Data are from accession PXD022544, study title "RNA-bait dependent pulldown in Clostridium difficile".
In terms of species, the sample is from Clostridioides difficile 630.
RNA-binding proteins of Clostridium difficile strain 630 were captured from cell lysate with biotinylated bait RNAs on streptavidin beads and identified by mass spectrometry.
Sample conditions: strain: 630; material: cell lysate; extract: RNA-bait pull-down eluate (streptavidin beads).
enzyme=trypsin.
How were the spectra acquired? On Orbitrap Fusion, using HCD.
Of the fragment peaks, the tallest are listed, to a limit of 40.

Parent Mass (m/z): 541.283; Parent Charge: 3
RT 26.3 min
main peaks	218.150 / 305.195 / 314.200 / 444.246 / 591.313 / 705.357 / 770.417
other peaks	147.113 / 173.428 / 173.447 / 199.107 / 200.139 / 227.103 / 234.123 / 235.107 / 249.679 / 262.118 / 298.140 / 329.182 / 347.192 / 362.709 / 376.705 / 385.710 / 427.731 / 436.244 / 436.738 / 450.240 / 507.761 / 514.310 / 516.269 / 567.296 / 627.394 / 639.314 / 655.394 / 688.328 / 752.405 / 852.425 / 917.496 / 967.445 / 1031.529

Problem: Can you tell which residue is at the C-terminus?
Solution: The residue is lysine (K).

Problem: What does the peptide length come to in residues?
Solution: Peptide length = 14 residues.

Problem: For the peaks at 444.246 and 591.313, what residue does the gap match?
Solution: Gap of 147.067 observed, consistent with residue mass 147.068 for phenylalanine (F).

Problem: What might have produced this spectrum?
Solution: EKRGAIDFNFPEAK - 0.99

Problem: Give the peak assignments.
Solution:
y(1)	147.113
int. PE-28	199.107
y(2)-18	200.139
y(2)	218.150
int. PE	227.103
int. FN-28	234.123
int. FN	262.118
int. PEA	298.140
y(3)-18	329.182
y(3)	347.192
b(7)-18^2	376.705
b(7)^2	385.710
y(4)	444.246
b(8)-18^2	450.240
b(9)^2	516.269
y(5)	591.313
a(6)	627.394
b(6)	655.394
y(6)-17	688.328
y(6)	705.357
b(7)-18	752.405
b(7)	770.417
y(7)	852.425
y(8)	967.445
b(9)	1031.529

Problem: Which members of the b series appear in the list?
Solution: b6, b7 and b9.

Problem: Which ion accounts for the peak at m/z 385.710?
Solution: At m/z 385.710: b(7)^2, corresponding to the first 7 residues (EKRGAID), charge 2+.